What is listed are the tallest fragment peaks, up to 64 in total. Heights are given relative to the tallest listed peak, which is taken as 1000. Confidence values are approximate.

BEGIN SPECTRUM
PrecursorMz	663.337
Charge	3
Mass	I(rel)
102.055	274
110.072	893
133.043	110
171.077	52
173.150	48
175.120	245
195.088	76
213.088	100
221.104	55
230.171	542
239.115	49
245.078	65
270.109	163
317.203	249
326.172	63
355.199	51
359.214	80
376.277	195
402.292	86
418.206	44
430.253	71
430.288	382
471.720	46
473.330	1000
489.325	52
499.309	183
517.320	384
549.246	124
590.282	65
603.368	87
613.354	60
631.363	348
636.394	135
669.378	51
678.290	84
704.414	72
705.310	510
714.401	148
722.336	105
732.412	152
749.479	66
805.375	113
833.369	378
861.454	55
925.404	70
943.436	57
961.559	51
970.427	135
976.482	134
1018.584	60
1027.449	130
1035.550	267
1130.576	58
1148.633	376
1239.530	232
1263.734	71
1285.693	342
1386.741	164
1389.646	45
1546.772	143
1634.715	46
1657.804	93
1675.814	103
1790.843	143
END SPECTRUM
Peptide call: [TMT6plex]-EAC[Carbamidomethyl]DQHGPDLYPK[TMT6plex]
Est. probability: 99%
Calculated monoisotopic mass: 1986.9875 Da; Share of listed intensity explained: 49%; Protein match: Oxygen-dependent coproporphyrinogen-III oxidase, mitochondrial (CPOX, P36551); Protein's organism: Homo sapiens; Precursor neutral mass: 1986.989 Da; Residues the ladder does not order: P8-D9
Ion assignments:
473.330 → y2+
110.072 → H immonium
230.171 → tag ion
705.310 → b4+
833.369 → b5+
102.055 → E immonium
1239.530 → b9+
376.277 → y1+
270.109 → internal GPD
970.427 → b6+
636.394 → y3+
1027.449 → b7+
805.375 → a5+
133.043 → C(cam) immonium
359.214 → b1+
430.253 → b2+
749.479 → y4+
590.282 → b3+
326.172 → internal PDL
1018.584 → y7+
961.559 → y6+

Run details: Species of origin: Homo sapiens. The proteins underwent trypsin digestion. Instrument used: Q Exactive HF-X. Where isotope peaks gave a fragment's charge, it was converted to its singly charged m/z.